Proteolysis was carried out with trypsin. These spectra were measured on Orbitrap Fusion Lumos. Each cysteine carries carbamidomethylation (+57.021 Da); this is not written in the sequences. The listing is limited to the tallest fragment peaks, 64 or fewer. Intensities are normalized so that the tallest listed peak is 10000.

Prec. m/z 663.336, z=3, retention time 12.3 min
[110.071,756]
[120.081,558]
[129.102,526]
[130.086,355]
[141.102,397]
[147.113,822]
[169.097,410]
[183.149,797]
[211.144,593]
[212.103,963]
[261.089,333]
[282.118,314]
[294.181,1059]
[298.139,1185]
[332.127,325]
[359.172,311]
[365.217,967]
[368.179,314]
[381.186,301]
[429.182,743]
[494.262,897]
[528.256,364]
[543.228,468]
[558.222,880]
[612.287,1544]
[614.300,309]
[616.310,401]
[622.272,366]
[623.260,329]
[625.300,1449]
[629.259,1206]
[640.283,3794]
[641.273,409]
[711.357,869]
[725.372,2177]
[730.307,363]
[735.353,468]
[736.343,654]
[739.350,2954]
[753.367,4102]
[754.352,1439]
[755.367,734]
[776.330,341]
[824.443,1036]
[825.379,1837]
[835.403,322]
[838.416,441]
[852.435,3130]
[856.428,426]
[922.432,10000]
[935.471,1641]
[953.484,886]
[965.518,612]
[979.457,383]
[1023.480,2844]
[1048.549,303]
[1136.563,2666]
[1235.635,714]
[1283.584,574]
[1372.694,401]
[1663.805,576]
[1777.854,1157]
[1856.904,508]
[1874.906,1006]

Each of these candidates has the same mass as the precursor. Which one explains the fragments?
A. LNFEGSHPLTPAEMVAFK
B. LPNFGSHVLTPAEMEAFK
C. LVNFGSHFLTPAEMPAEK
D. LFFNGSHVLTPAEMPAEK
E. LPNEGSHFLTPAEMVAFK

The answer is B, LPNFGSHVLTPAEMEAFK.

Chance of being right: 99%
Assigned peaks:
| m/z | ion |
|---|---|
| 110.07 | immonium H |
| 120.08 | immonium F |
| 129.10 | y1-18 |
| 130.09 | y1-17 |
| 141.10 | int(PA-28) |
| 147.11 | y1 |
| 169.10 | int(PA) |
| 183.15 | a2 |
| 211.14 | b2 |
| 212.10 | int(PN) |
| 261.09 | int(EM) |
| 282.12 | int(GSH) |
| 294.18 | y2 |
| 298.14 | int(PAE) |
| 332.13 | int(AEM) |
| 359.17 | int(PNF) |
| 365.22 | y3 |
| 368.18 | b7-18(2+) |
| 381.19 | int(GSHV) |
| 429.18 | int(PAEM) |
| 494.26 | y4 |
| 558.22 | int(PAEME) |
| 616.31 | b6 |
| 625.30 | y5 |
| 629.26 | int(PAEMEA) |
| 640.28 | int(PNFGSH) |
| 725.37 | a7 |
| 735.35 | b7-18 |
| 736.34 | b7-17 |
| 753.37 | b7 |
| 824.44 | a8 |
| 825.38 | y7 |
| 835.40 | b8-17 |
| 852.44 | b8 |
| 922.43 | y8 |
| 965.52 | b9 |
| 1023.48 | y9 |
| 1048.55 | b10-18 |
| 1136.56 | y10 |
| 1235.64 | y11 |
| 1372.69 | y12 |
| 1663.81 | y15 |
| 1777.85 | y16 |
| 1856.90 | y17-18 |
| 1874.91 | y17 |